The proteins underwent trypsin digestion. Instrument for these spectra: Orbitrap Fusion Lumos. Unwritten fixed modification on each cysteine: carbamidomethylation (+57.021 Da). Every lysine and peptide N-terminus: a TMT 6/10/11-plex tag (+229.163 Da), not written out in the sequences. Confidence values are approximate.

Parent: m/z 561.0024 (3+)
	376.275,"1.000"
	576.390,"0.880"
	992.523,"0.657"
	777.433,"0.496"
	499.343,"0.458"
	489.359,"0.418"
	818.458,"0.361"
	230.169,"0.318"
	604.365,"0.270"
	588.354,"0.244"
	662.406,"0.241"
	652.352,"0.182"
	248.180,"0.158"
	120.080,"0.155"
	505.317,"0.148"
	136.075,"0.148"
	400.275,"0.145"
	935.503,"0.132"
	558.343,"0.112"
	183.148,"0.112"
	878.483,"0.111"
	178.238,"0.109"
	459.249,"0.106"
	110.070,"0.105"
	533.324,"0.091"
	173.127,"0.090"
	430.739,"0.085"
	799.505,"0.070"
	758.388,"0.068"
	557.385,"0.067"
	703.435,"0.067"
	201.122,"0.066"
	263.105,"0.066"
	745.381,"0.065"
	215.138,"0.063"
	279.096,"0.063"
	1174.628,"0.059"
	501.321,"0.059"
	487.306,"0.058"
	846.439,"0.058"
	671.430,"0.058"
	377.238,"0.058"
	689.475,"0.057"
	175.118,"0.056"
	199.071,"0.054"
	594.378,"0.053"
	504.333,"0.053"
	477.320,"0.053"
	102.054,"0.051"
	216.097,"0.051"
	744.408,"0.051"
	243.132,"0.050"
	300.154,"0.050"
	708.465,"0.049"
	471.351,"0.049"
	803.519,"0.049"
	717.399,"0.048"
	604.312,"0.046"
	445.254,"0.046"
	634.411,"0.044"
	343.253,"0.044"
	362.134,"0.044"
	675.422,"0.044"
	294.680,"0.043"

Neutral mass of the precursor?
The m/z less the proton mass (1.00728), all multiplied by 3, is 1679.985 Da.

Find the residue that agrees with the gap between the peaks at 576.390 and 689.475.
Peak-to-peak difference 113.085; matches leucine or isoleucine (L/I), residue mass 113.084.

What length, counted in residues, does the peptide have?
Length: 12 residues.

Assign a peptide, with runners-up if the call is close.
GIVYDTGGLSIK
Match confidence: very high
Other candidates: none

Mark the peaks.
imm Y 136.075, LS-CO internal 173.127, LS internal 201.122, TGG internal 216.097, whole tag 230.169, YD internal 279.096, y1 376.275, b2 400.275, a3 471.351, y2 489.359, b3 499.343, y3 576.390, a4 634.411, b4 662.406, y4 689.475, b5 777.433, y6 803.519, b6 878.483, b7 935.503, b8 992.523, b10-H2O 1174.628
Probably co-isolated: FVGAVDPIM[Oxidation]EK/3 at m/z 560.65, with y2 505.317, b3 533.324, b4 604.365, y3 652.352, b5 703.435, b6 818.458